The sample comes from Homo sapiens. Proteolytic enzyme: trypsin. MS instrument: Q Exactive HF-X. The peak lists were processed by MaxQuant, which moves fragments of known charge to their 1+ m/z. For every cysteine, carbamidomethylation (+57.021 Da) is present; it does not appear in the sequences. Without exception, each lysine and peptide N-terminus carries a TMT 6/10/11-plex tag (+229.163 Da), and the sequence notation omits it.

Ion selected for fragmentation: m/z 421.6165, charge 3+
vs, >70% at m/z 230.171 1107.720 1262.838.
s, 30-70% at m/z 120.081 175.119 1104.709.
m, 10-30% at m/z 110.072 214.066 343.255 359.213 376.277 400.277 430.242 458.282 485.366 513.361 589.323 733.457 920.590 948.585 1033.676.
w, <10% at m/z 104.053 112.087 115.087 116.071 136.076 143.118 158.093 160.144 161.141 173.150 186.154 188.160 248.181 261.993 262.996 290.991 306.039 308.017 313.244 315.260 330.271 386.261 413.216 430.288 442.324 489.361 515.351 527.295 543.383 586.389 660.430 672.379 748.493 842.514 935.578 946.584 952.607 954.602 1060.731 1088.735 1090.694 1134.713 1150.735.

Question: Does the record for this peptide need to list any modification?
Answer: No modification to report.

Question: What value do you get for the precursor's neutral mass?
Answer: By the relation M = (m/z − 1.00728) × 3, M is 1261.828 Da.

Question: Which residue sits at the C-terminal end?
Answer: R, arginine.

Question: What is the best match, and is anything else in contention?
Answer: IGIFAKR [fairly confident]

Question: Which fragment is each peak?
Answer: 112.087 (imm R-NH3), 120.081 (imm F), 158.093 (y1-NH3), 175.119 (y1), 230.171 (cleaved tag), 315.260 (a1), 343.255 (b1), 400.277 (b2), 485.366 (a3), 513.361 (b3), 515.351 (y2-NH3), 586.389 (y3-NH3), 660.430 (b4), 733.457 (y4-NH3), 920.590 (y6), 1060.731 (a6), 1088.735 (b6), 1262.838 (p)

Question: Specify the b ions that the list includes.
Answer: b1, b2, b3, b4 and b6.

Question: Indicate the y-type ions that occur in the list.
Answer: y1 and y6.

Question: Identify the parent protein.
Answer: Histone-lysine N-methyltransferase EZH1 (EZH1, Q92800), residues 709 to 715; it is shared, with other genes numbering 1.

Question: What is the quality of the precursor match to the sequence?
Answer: By calculation the m/z is 421.6165, which means an error of 0.0 ppm.